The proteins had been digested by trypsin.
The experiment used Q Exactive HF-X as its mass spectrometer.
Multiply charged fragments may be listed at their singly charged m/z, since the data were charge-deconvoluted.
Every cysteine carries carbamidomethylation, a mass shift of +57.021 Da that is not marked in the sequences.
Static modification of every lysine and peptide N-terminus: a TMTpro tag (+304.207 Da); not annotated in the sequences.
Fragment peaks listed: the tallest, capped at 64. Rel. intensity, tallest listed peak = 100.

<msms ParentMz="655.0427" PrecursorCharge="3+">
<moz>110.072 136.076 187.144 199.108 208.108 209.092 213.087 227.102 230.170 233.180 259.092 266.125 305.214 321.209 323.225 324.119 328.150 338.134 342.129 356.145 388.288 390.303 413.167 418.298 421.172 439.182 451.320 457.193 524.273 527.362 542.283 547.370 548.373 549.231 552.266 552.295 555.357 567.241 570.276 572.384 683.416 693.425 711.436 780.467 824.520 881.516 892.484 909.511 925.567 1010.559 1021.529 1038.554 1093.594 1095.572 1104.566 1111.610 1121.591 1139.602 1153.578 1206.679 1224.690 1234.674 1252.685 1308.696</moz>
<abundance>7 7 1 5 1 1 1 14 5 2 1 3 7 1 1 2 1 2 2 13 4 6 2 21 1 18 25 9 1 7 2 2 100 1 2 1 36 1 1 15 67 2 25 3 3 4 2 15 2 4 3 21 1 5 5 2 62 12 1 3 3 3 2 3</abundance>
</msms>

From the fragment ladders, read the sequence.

Precursor at m/z 655.0427 and 3+, hence neutral mass 1962.106 Da.

Stepping through the y ions from the C-terminus, beginning from water plus a proton (19.018):
y1 451.320: +432.302 = K(+304.21)
y2 548.373: +97.053 = P
y3 711.436: +163.063 = Y
y4 824.520: +113.084 = L/I
y5 925.567: +101.047 = T
From the last y ion to the intact peptide (MH+): 1037.55 = a gap that this step does not resolve

b series read N-terminus first; origin at a proton (1.007):
b1 418.298: +417.291 = L/I with the terminal +304.21
b2 555.357: +137.059 = H
b3 683.416: +128.059 = Q
b4 780.467: +97.051 = P
b5 909.511: +129.044 = E
b6 1038.554: +129.043 = E
b7 1139.602: +101.048 = T
b8 1252.685: +113.083 = L/I
Last b ion to whole peptide (MH+, less water): 692.42 = a gap that this step does not resolve

Matched peptide: IHQPEETIYPK. Calculated mass: 1962.107 Da. The ladders do not distinguish L from I.

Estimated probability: 99%
Peak labels: {"imm H": 110.07, "imm Y": 136.08, "internal PE-28": 199.11, "internal PE-18": 209.09, "internal PE": 227.10, "internal EE": 259.09, "internal HQ": 266.13, "cleaved tag": 305.21, "internal PEE-18": 338.13, "internal PEE": 356.15, "a_1": 390.30, "b_1": 418.30, "y_1": 451.32, "internal PEET": 457.19, "a_2": 527.36, "y_2": 548.37, "b_2": 555.36, "internal PEETI": 570.28, "b_3": 683.42, "y_3-18": 693.43, "y_3": 711.44, "b_4": 780.47, "y_4": 824.52, "a_5": 881.52, "b_5-17": 892.48, "b_5": 909.51, "y_5": 925.57, "a_6": 1010.56, "b_6-17": 1021.53, "b_6": 1038.55, "a_7": 1111.61, "b_7-18": 1121.59, "b_7": 1139.60, "a_8": 1224.69, "b_8-18": 1234.67, "b_8": 1252.69}